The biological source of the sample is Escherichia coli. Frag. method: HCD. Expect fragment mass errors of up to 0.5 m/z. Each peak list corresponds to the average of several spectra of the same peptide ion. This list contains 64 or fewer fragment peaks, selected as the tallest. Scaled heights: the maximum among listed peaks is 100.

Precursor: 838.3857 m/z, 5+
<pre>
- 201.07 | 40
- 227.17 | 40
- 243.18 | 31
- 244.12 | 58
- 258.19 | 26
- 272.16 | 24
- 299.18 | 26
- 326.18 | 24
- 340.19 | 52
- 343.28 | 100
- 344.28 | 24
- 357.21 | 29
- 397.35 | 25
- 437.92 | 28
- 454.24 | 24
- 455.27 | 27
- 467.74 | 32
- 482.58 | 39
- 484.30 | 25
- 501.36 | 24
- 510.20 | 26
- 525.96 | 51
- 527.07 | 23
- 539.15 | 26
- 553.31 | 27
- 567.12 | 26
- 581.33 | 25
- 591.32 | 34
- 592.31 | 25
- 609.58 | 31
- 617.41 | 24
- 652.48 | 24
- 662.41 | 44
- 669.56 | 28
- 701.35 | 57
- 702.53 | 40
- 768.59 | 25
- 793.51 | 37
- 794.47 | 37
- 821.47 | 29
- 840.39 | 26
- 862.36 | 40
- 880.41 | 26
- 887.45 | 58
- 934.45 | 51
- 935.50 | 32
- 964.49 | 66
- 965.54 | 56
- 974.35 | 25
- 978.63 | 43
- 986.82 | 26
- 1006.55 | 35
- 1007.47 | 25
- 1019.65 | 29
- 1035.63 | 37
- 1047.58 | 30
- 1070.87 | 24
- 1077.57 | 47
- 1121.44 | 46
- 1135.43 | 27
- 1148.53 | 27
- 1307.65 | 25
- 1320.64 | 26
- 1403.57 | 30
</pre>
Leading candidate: RFDTAAMSIGALSPEAHEALAEAMNSIGGNSNSGEGGEDPAR (90%)
Modifications: none
Molecular formula: C171H271N53O66S2
From protein: Glutamate synthase [NADPH] large chain (gltB, P09831)
Species: Escherichia coli
Order taken from the database: R1-A5, I9-G10, A11-A19, L20-A21, A23-I27, G28-N32, G34-E35, G36-D39, P40-R42
Peak assignments: y3 343.28, y9 887.45, y7 701.35, b10++ 525.96, b6 662.41, b19++ 978.63, b7 793.51, b5 591.32, y15 1403.57, b22++ 1135.43, b8 880.41, y10 974.35, b7++ 397.35, b21++ 1070.87